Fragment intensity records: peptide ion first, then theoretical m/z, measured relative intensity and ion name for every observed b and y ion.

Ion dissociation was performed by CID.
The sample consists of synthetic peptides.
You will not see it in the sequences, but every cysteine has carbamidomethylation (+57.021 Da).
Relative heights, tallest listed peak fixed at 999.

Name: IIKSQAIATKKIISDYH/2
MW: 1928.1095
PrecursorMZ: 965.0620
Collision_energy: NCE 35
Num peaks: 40
319.140 109 y2
355.270 5 b3
413.263 2 b8++
434.167 24 y3
442.302 25 b4
502.282 2 y8++
521.199 93 y4
552.806 2 y9++
570.361 31 b5
591.882 8 b11++
634.283 112 y5
641.398 75 b6
648.424 14 b12++
704.966 33 b13++
744.414 15 y13++
747.367 108 y6
748.482 34 b14++
754.482 131 b7
787.930 86 y14++
805.996 155 b15++
825.519 93 b8
851.978 296 y15++
875.462 158 y7
887.527 999 b16++
908.520 83 y16++
926.567 61 b9
1003.557 83 y8
1054.662 150 b10
1104.605 147 y9
1175.642 246 y10
1182.757 97 b11
1288.726 144 y11
1295.841 137 b12
1359.763 75 y12
1408.925 289 b13
1487.822 14 y13
1495.957 47 b14
1574.854 57 y14
1610.984 318 b15
1774.047 90 b16

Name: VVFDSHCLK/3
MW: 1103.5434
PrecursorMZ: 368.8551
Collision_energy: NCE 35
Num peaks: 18
147.113 20 y1
199.144 156 b2
260.197 5 y2
279.147 53 y4++
322.663 128 y5++
343.169 21 b6++
346.213 20 b3
380.176 17 y6++
420.228 13 y3
423.184 7 b7++
453.711 999 y7++
461.239 38 b4
479.726 11 b8++
503.245 321 y8++
548.271 1 b5
557.286 3 y4
644.318 7 y5
759.345 2 y6

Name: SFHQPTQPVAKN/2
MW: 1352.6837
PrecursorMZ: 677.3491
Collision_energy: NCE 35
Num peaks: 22
261.156 28 y2
332.193 40 y3
372.167 203 b3
379.214 85 y7++
431.261 16 y4
491.769 36 y9++
500.225 628 b4
528.314 316 y5
547.275 40 b10++
560.299 783 y10++
597.278 151 b5
611.322 464 b11++
698.326 35 b6
757.420 24 y7
826.384 345 b7
854.473 999 y8
923.437 20 b8
982.532 125 y9
1022.505 268 b9
1093.542 234 b10
1119.591 8 y10
1221.637 54 b11

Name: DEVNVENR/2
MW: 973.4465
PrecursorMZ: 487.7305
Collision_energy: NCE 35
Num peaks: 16
175.119 19 y1
245.077 636 b2
289.162 128 y2
316.162 54 y5++
344.145 303 b3
365.696 170 y6++
418.204 693 y3
430.217 32 y7++
458.188 149 b4
517.273 284 y4
557.257 365 b5
631.316 999 y5
686.299 70 b6
730.384 683 y6
800.342 21 b7
859.427 4 y7

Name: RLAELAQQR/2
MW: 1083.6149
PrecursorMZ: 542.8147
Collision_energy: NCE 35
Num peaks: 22
175.119 421 y1
270.192 159 b2
292.182 81 b5++
303.178 110 y2
308.182 6 y5++
327.700 90 b6++
341.230 155 b3
391.730 69 b7++
408.222 21 y7++
431.236 130 y3
455.759 75 b8++
464.764 51 y8++
470.272 972 b4
502.273 512 y4
583.356 552 b5
615.357 999 y5
654.393 877 b6
744.400 208 y6
782.452 753 b7
815.437 576 y7
910.510 588 b8
928.521 801 y8

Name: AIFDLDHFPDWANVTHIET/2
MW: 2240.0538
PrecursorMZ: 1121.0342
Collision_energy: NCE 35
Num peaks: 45
332.197 1 b3
362.192 20 y3
447.224 15 b4
499.251 66 y4
535.767 1 y9++
560.308 21 b5
586.275 2 b10++
600.299 93 y5
641.807 5 y11++
675.335 37 b6
679.314 7 b11++
699.367 44 y6
714.833 15 b12++
715.341 15 y12++
771.854 32 b13++
812.394 199 b7
813.410 92 y7
821.388 29 b14++
841.384 17 y14++
871.912 30 b15++
884.447 56 y8
897.926 73 y15++
940.442 497 b16++
955.439 33 y16++
959.462 611 b8
996.984 637 b17++
1028.974 90 y17++
1056.515 19 b9
1061.505 999 b18++
1070.526 343 y9
1171.542 406 b10
1185.553 25 y10
1282.606 593 y11
1357.621 114 b11
1428.658 181 b12
1429.675 232 y12
1542.701 112 b13
1566.734 173 y13
1641.770 378 b14
1681.760 80 y14
1742.817 211 b15
1794.845 17 y15
1879.876 15 b16
1909.871 6 y16
1992.960 1 b17

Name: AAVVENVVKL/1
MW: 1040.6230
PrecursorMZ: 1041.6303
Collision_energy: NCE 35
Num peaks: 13
341.218 63 b4
359.265 19 y3
458.334 37 y4
470.261 79 b5
572.377 183 y5
584.304 290 b6
683.372 999 b7
701.419 91 y6
782.441 515 b8
800.488 84 y7
899.556 45 y8
910.536 168 b9
970.593 5 y9